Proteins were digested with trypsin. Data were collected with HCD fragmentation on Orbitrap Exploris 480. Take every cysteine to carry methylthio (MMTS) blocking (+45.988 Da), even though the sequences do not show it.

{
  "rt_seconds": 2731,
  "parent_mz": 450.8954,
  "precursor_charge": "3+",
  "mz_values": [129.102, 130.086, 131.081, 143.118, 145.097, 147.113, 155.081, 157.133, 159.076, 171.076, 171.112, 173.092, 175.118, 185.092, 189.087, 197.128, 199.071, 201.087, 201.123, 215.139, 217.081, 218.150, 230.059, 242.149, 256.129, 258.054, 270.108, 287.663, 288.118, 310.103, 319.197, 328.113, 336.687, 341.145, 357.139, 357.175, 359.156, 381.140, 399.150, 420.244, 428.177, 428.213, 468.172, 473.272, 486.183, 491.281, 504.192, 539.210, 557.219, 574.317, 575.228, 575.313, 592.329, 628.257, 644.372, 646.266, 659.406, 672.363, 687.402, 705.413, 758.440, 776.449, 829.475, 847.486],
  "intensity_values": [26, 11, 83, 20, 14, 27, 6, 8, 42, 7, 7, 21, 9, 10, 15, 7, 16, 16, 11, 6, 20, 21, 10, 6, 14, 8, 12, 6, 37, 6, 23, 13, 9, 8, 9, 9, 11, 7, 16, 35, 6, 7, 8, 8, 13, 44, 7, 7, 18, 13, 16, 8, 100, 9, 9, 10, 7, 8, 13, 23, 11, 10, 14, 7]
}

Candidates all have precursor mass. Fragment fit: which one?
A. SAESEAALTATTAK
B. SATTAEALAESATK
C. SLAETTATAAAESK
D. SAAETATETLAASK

Which one? A, SAESEAALTATTAK. Matched b and y fragment ions: 14 for A, 3 for B, 2 for C and 3 for D.

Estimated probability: 99%
Ion assignments: {"592.33": "y6", "131.08": "a2", "491.28": "y5", "159.08": "b2", "288.12": "b3", "420.24": "y4", "147.11": "y1", "129.10": "y1-H2O", "705.41": "y7", "319.20": "y3", "173.09": "internal-TA", "218.15": "y2", "217.08": "internal-ES", "557.22": "b6-H2O", "201.09": "internal-AE", "199.07": "internal-ES-H2O", "575.23": "b6", "189.09": "internal-ES-CO", "145.10": "internal-TA-CO", "829.48": "y9-H2O", "486.18": "b5-H2O", "687.40": "y7-H2O", "574.32": "y6-H2O", "270.11": "b3-H2O", "130.09": "y1-NH3", "758.44": "y8-H2O", "201.12": "y2-NH3", "359.16": "internal-SEAA", "776.45": "y8", "646.27": "b7", "357.14": "b4-H2O", "628.26": "b7-H2O", "473.27": "y5-H2O", "504.19": "b5", "197.13": "internal-LT-H2O", "847.49": "y9", "215.14": "internal-LT", "155.08": "internal-TA-H2O", "287.66": "y6-H2O 2+"}